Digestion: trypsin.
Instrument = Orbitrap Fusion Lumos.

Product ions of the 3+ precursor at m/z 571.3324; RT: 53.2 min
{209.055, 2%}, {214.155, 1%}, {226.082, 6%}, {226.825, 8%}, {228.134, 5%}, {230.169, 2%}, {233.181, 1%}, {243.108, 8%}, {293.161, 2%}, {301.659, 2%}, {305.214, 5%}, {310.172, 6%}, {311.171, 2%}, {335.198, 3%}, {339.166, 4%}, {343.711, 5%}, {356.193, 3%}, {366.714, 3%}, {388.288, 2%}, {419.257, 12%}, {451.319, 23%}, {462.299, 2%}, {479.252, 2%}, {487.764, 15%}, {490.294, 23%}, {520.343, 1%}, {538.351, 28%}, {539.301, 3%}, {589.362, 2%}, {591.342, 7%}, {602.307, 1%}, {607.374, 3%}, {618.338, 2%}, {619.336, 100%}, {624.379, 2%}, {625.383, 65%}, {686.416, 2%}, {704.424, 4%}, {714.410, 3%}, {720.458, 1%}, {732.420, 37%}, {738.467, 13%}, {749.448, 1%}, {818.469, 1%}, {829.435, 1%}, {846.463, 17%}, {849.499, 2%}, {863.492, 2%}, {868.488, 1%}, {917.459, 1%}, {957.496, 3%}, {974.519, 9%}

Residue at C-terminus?
Lysine, K.

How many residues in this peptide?
Residue count: 10.

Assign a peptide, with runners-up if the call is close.
[+304.2071]-NAEINQLSSK[+304.2071] (confidence 0.99)

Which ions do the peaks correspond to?
int. IN 228.134
int. NQ 243.108
tag ion 305.214
int. INQ 356.193
b1 419.257
y1 451.319
a2 462.299
b2 490.294
y2-H2O 520.343
y2 538.351
a3 591.342
b3-NH3 602.307
y3-H2O 607.374
b3 619.336
y3 625.383
a4 704.424
b4-H2O 714.410
y4-H2O 720.458
b4 732.420
y4 738.467
a5 818.469
b5-NH3 829.435
b5 846.463
y5-NH3 849.499
b6-NH3 957.496
b6 974.519

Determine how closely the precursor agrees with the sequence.
Taking 571.3327 as the calculated m/z, the error equals -0.5 ppm.

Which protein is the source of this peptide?
PLD phosphodiesterase domain-containing protein (Bd1257, Q6MNJ6), residues 91 to 100.